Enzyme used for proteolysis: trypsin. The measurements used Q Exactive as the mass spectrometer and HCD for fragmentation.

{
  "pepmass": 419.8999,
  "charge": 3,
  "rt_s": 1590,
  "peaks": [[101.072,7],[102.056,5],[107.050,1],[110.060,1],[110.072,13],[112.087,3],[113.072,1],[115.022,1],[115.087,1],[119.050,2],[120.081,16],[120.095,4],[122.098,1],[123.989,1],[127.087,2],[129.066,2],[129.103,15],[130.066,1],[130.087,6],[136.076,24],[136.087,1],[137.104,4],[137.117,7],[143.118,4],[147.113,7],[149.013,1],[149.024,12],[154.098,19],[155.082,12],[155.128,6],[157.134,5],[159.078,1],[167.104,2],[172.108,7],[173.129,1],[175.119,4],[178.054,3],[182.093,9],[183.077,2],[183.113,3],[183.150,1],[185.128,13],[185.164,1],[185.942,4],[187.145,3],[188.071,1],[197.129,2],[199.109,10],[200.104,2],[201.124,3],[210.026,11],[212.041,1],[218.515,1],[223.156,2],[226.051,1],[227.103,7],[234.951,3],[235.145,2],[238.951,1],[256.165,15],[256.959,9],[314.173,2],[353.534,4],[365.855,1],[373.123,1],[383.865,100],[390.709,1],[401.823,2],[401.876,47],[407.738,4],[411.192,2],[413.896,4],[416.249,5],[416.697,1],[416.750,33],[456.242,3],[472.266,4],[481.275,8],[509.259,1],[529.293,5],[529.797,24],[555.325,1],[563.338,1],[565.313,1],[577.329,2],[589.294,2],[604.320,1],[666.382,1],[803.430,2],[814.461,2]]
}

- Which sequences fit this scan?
  QAPEPLR(+10)AEAR(+10) 99%

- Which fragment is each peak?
  101.072 a1, 102.056 imm(E), 172.108 a2, 182.093 b2-H2O, 183.077 b2-NH3, 185.128 y1, 200.104 b2, 256.165 y2, 353.534 y9^3, 407.738 y7-H2O^2, 413.896 precursor-H2O^3, 416.750 y7^2, 456.242 y4, 472.266 y8-H2O^2, 481.275 y8^2, 529.797 y9^2, 565.313 y10^2